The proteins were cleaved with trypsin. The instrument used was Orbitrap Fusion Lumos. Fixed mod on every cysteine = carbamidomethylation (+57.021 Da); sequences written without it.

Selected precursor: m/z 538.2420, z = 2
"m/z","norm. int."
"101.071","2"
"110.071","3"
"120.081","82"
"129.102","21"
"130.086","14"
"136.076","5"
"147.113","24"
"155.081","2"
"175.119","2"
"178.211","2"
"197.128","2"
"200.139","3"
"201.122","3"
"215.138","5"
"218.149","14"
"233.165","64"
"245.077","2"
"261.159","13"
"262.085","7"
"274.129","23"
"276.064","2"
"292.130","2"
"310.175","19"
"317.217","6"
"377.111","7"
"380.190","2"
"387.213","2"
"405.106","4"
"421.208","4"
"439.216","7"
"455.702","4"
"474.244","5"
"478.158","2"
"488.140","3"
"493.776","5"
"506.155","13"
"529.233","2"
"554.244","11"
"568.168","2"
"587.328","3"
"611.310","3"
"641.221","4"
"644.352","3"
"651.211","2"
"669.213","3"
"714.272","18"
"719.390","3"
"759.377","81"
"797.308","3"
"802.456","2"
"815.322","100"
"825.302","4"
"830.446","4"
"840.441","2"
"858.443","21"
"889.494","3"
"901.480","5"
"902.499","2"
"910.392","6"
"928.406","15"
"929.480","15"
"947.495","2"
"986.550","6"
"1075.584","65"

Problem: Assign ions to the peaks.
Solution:
y1 +K 147.113
y2 +Y 310.175
y3 +E 439.216
y4 +D 554.244
y5 +C 714.272
y6 +T 815.322
y7 +L 928.406
b2 +FL 261.159
y1-H2O 129.102
y1-NH3 130.086
y3-H2O 421.208
y6-H2O 797.308
y7-H2O 910.392
y7-H2O 2+ 455.702
a2 233.165
p-H2O 2+ 529.233
internal LT-H2O 197.128
internal LT 215.138
internal DE 245.077
internal TC 262.085
internal CD 276.064
internal TCD 377.111
internal CDE 405.106
internal TCDE 506.155
internal CDEY 568.168
imm F 120.081
imm Y 136.076

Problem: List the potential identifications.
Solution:
#1 FLTCDEYK	near certain

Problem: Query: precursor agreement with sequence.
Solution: Compared with the calculated m/z (538.2419), the error amounts to +0.2 ppm.

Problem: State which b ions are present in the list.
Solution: b2.

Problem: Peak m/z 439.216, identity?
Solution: Ion y3 is the peak at m/z 439.216: the last 3 residues (EYK), charge 1+.